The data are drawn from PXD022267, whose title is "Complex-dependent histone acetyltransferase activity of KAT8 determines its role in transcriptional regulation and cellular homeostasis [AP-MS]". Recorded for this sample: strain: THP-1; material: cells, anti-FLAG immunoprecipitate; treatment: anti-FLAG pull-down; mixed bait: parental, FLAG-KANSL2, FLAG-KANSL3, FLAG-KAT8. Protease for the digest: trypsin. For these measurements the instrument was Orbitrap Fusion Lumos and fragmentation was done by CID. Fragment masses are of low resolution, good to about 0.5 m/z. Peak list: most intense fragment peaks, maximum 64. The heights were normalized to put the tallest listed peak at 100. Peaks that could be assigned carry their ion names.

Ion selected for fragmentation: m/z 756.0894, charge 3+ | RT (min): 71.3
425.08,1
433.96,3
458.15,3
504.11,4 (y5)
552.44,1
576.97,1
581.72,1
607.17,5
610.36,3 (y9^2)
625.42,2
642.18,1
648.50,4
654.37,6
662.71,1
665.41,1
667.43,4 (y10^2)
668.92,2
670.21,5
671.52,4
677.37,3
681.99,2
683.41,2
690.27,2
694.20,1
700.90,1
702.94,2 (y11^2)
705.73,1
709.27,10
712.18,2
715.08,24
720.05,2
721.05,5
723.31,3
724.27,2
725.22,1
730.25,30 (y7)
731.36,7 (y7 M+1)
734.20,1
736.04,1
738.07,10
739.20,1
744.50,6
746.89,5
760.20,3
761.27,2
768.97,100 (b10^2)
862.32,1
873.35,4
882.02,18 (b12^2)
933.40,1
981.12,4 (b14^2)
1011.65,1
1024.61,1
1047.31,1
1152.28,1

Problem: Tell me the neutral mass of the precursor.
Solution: With 1.00728 as the proton mass, (m/z − 1.00728) × 3 = 2265.246 Da.

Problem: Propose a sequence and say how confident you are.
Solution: (+304.21)-QSGLATANGK(+304.21)PEPTSIS [99%]

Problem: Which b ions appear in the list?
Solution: b10, b12 and b14.

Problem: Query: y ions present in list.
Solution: y5, y7, y9, y10 and y11.

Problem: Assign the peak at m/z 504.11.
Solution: m/z 504.11 represents y5, namely the last 5 residues (PTSIS), charge 1+.